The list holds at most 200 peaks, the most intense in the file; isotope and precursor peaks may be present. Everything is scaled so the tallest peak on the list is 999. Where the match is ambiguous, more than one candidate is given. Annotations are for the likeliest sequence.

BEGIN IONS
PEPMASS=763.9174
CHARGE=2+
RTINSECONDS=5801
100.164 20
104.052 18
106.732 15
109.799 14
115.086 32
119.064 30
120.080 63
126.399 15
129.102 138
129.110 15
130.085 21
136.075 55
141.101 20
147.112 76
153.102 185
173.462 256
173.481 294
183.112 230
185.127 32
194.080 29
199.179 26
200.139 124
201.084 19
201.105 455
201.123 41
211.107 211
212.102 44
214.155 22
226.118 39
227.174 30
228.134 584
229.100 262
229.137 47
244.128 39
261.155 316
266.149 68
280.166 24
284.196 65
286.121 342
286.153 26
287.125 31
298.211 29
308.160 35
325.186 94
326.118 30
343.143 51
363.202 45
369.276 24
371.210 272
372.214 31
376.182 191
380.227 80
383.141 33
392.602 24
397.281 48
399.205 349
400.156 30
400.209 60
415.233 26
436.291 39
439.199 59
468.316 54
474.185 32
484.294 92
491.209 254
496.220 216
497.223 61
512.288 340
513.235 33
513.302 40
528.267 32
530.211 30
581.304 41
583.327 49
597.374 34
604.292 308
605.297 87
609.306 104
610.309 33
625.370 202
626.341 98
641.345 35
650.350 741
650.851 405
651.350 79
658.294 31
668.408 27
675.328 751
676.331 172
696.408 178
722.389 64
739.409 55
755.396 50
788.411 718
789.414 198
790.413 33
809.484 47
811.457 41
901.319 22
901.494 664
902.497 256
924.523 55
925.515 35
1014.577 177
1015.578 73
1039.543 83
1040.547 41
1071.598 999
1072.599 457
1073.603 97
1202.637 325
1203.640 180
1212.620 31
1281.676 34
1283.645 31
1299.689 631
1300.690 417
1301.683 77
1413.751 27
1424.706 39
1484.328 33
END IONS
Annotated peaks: 1071.60 -> y10; 675.33 -> y6; 650.35 -> y12++; 788.41 -> y7; 901.49 -> y8; 1299.69 -> y12; 228.13 -> b2; 1072.60 -> y10 iso1; 201.11 -> internal PM-CO; 1300.69 -> y12 iso1; 650.85 -> y12++ iso1; 399.21 -> internal PMGL; 286.12 -> internal PMG; 512.29 -> internal PMGLL; 1202.64 -> y11; 261.16 -> y2; 604.29 -> y5; 229.10 -> internal PM; 902.50 -> y8 iso1; 491.21 -> y4; 496.22 -> b5-NH3; 211.11 -> b2-NH3; 625.37 -> internal PMGLLI; 789.41 -> y7 iso1; 376.18 -> y3; 1203.64 -> y11 iso1; 1014.58 -> y9; 676.33 -> y6 iso1; 129.10 -> y1-H2O; 200.14 -> a2; 609.31 -> b6-NH3; 1073.60 -> y10 iso2; 325.19 -> b3; 605.30 -> y5 iso1; 651.35 -> y12++ iso2; 1301.68 -> y12 iso2; 147.11 -> y1; 1015.58 -> y9 iso1; 284.20 -> internal GLL; 722.39 -> b7-NH3; 497.22 -> b5-NH3 iso1; 400.21 -> internal PMGL iso1; 439.20 -> b4-NH3; 739.41 -> b7; 343.14 -> internal NPM; 755.40 -> precursor-NH3++; 397.28 -> internal GLLI; 229.14 -> b2 iso1; 212.10 -> internal NP; 244.13 -> y2-NH3; 641.35 -> y12-H2O++; 308.16 -> b3-NH3; 1281.68 -> y12-H2O; 790.41 -> y7 iso2; 610.31 -> b6-NH3 iso1; 474.19 -> y4-NH3; 185.13 -> internal IA; 287.13 -> internal PMG iso1; 658.29 -> y6-NH3; 227.17 -> internal LL; 298.21 -> internal LIA; 1413.75 -> y13; 199.18 -> internal LL-CO; 415.23 -> internal MGLL; 130.09 -> y1-NH3; 104.05 -> immonium M
Matches:
1. LNPMGLLIALDDNK, 0.99
Modifications: none; Calculated mass: 1525.8174 Da; Error: +1.9 ppm; Matched intensity: 80%; Precursor neutral mass: 1525.820 Da

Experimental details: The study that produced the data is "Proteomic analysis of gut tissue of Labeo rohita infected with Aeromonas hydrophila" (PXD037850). Sample source (organism): Labeo rohita. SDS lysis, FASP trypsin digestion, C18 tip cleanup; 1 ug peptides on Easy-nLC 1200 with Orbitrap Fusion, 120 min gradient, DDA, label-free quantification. Sample conditions: material: intestine tissue; treatment: vehicle (PBS injection); time: 48 hours post infection. For digestion, trypsin was used. These are HCD spectra acquired on Orbitrap Fusion.